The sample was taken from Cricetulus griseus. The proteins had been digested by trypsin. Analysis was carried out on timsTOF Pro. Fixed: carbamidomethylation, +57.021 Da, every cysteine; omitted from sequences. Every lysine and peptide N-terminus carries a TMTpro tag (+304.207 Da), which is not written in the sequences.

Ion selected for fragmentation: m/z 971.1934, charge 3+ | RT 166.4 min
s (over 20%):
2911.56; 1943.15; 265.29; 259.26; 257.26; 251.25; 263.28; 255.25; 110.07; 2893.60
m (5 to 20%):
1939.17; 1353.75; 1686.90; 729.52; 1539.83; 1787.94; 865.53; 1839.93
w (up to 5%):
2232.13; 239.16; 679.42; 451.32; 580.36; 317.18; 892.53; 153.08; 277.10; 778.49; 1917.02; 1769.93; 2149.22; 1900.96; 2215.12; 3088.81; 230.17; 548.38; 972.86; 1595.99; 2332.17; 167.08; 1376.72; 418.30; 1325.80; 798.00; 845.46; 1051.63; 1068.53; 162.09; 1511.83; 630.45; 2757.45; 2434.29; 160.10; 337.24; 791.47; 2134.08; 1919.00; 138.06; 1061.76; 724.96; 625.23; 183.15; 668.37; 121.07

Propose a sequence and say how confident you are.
{"LLVVPMDGSHWFTMQSVVEK": "99%"}

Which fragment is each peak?
110.07  imm. H
418.30  b1
451.32  y1
580.36  y2
630.45  b3
668.37  b10-18^2
679.42  y3
729.52  b4
778.49  y4
865.53  y5
1353.75  b10
1511.83  a11
1539.83  b11
1686.90  b12
1769.93  b13-18
1787.94  b13
1839.93  y13
1900.96  b14-18
1919.00  b14
2134.08  b16
2215.12  b17-18
2332.17  b18
2911.56  precursor

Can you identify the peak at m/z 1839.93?
Ion: y13. m/z: 1839.93. Corresponds to the last 13 residues (GSHWFTMQSVVEK), charge 1+.

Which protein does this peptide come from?
UDP-glucuronosyltransferase (LOC100755423, G3IET7), residues 28 to 47.

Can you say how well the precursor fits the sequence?
The computed m/z is 971.1950; the error is therefore -1.7 ppm.

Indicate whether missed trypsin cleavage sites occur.
There are none.